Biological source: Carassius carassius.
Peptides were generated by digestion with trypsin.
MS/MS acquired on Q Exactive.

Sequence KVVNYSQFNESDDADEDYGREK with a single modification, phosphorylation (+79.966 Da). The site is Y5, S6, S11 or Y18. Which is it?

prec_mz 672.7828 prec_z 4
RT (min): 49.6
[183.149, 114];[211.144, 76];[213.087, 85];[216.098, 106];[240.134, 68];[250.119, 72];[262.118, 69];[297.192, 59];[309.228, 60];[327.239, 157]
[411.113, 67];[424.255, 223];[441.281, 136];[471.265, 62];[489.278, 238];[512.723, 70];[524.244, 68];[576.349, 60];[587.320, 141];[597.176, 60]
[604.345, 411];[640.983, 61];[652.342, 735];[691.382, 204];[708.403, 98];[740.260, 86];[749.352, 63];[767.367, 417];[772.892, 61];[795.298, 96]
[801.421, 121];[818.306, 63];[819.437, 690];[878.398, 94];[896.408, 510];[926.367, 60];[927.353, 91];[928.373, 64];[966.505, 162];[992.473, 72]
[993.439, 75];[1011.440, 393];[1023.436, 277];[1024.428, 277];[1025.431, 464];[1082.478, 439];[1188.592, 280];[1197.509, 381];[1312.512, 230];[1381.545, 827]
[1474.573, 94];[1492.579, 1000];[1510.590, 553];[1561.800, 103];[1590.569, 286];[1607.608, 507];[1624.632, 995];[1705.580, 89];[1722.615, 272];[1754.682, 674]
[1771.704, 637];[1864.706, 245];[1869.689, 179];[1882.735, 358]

Putting the modification on S11 matches b6 at 691.382, b7 at 819.437 and y14 at 1722.615; putting it on S6 does not. Fits S11, not Y5: b5 at 604.345, b7 at 819.437 and y14 at 1722.615. When tested against y5 at 652.342, y7 at 896.408 and y9 at 1082.478, the placement at S11 holds and the placement at Y18 does not. Position of the modification: S11. Written out: KVVNYSQFNES(ph)DDADEDYGREK.

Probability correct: 99%
Explained peaks: 1624.63 (y14-H3PO4) | 1381.55 (y12-H3PO4) | 652.34 (y5) | 819.44 (b7) | 1771.70 (y15-H3PO4) | 1510.59 (y13-H3PO4) | 896.41 (y7) | 1082.48 (y9) | 767.37 (y6) | 604.35 (b5) | 1011.44 (y8) | 1197.51 (y10) | 1590.57 (y13-H2O) | 1722.62 (y14) | 489.28 (y4) | 424.26 (b4-NH3) | 691.38 (b6) | 1869.69 (y15) | 966.51 (b8) | 327.24 (b3) | 587.32 (b5-NH3) | 441.28 (b4) | 801.42 (b7-H2O) | 216.10 (int. SQ) | 1474.57 (b12-NH3) | 878.40 (y7-H2O) | 1705.58 (y14-NH3) | 740.26 (y12²⁺) | 211.14 (b2-NH3) | 993.44 (y8-H2O) | 262.12 (int. FN) | 749.35 (y6-H2O) | 471.27 (y4-H2O) | 576.35 (a5) | 309.23 (b3-H2O)